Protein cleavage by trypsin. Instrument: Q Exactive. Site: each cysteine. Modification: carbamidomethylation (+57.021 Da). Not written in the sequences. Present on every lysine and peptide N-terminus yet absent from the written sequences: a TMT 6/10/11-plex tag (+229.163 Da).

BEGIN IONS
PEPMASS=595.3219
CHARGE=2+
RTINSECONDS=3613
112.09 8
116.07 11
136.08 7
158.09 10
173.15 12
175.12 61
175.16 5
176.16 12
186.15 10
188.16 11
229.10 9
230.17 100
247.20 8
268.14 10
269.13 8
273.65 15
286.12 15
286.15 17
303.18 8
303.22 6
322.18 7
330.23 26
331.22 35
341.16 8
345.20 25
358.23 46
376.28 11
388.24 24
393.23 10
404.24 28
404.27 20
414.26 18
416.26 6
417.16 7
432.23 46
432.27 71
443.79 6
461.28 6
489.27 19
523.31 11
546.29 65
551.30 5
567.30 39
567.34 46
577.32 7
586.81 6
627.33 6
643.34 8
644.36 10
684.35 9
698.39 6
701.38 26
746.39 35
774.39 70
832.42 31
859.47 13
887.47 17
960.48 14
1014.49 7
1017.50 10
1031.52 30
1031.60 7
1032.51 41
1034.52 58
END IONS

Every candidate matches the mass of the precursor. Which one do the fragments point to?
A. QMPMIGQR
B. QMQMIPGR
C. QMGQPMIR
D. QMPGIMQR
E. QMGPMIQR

E, QMGPMIQR. How many b and y ions does each candidate match? 7 for A, 5 for B, 7 for C, 8 for D and 12 for E.

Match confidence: very strong, 99%
Marked peaks: whole tag = 230.17; b5 = 774.39; b3 = 546.29; y1 = 175.12; b1 = 358.23; a5 = 746.39; y7 = 832.42; y6 = 701.38; a1 = 330.23; b2 = 489.27; b6 = 887.47; y2-17 = 286.15; MGP internal = 286.12; a6 = 859.47; y1-17 = 158.09; y5 = 644.36; y6-17 = 684.35; b4 = 643.34; Imm-R-17 = 112.09; y2 = 303.18; MGPM internal = 417.16; y5-17 = 627.33; y3 = 416.26; a2 = 461.28; parent-17^2 = 586.81